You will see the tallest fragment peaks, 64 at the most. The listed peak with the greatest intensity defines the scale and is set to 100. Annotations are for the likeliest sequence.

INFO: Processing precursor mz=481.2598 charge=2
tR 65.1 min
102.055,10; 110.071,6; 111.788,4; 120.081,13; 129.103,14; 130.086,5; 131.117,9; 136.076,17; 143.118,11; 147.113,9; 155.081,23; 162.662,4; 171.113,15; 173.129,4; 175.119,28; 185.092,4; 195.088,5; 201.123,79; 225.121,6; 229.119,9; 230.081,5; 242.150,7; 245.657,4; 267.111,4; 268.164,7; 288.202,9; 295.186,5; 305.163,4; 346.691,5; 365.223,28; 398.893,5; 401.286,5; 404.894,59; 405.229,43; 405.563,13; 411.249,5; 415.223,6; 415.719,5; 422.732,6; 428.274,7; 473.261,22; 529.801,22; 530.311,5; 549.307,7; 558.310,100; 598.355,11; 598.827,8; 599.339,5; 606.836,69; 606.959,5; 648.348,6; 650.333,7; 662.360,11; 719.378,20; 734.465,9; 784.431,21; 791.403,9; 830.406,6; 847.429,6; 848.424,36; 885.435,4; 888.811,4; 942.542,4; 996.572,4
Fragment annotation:
mz,ion
175.12,y1 +R
288.20,y2 +L
401.29,y3 +I
662.36,y5 +NM(ox)
791.40,y6 +E
848.42,y7 +G
171.11,b2 +LG
530.31,y4-H2O
784.43,y7-CH4SO
830.41,y7-H2O
415.72,y7-H2O++
143.12,a2
102.06,imm(E)
Peptide call: LGENM(ox)ILR, 90%
Calculated mass: 960.5063 Da
Precursor mass error: -1.3 ppm
Cleavages seen: 6 of 7
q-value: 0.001
Protein: Elongation factor Ts, mitochondrial (Tsfm, G3HW62)
Residues: 192-199
Species: Cricetulus griseus
Measured neutral mass: 960.505 Da
Residues whose order the peaks leave open: N4-M5

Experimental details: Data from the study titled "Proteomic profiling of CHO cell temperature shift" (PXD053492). The biological material was derived from Cricetulus griseus. The sample: strain: CHO-K1 (monoclonal antibody producing); material: cells; medium: SFM-II; treatment: 37 °C (no shift). Enzyme used for proteolysis: trypsin. MS2 spectra: HCD, acquired on Orbitrap Eclipse.